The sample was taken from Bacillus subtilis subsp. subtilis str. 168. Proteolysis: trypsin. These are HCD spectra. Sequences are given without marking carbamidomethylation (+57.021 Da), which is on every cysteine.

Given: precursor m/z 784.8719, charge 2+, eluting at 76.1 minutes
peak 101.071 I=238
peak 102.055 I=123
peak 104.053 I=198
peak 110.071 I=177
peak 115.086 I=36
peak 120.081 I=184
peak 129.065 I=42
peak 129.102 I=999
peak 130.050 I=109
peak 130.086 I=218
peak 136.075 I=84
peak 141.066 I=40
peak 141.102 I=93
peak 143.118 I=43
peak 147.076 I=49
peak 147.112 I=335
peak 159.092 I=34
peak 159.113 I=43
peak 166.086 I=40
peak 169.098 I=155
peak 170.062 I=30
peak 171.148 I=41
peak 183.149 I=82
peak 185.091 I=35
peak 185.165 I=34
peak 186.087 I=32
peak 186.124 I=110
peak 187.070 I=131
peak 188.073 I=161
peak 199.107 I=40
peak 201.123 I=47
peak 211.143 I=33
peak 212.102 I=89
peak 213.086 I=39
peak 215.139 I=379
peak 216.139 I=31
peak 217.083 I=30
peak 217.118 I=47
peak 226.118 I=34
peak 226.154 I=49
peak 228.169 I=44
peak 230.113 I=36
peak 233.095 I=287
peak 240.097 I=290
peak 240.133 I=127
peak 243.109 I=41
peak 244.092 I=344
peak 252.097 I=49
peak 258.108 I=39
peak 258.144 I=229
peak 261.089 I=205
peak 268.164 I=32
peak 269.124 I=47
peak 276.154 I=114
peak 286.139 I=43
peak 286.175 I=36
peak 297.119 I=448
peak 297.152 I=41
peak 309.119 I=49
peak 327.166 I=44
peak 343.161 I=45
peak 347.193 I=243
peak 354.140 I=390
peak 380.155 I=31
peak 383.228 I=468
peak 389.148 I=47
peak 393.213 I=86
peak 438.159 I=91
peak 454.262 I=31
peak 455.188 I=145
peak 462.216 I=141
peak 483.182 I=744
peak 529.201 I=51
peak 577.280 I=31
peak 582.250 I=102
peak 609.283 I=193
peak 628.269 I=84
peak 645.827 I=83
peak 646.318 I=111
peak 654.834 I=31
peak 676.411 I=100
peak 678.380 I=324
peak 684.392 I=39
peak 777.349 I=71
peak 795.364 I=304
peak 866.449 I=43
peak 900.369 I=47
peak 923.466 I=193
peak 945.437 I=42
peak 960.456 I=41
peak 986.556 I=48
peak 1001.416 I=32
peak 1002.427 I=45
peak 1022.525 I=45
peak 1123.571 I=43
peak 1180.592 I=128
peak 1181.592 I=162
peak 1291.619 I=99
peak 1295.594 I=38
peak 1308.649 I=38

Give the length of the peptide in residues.
The peptide has 13 residues.

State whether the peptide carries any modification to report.
Yes, specifically deamidation on N10.

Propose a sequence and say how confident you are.
MEQGTVKWFN[Deamidated]AEK
Posterior probability: 99%

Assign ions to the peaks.
imm Q: 101.07
imm E: 102.06
imm M: 104.05
imm F: 120.08
y1-H2O: 129.10
y1-NH3: 130.09
y1: 147.11
imm W: 159.09
a2: 233.10
y2-H2O: 258.14
b2: 261.09
y2: 276.15
y3: 347.19
b3: 389.15
y4: 462.22
b5-H2O: 529.20
y5: 609.28
b6-H2O: 628.27
y11-H2O^2+: 645.83
y11-NH3^2+: 646.32
y11^2+: 654.83
y6-H2O: 777.35
y6: 795.36
y7: 923.47
b8: 960.46
y8: 1022.53
y9: 1123.57
y10: 1180.59
y10 iso1: 1181.59
y11-NH3: 1291.62
y11: 1308.65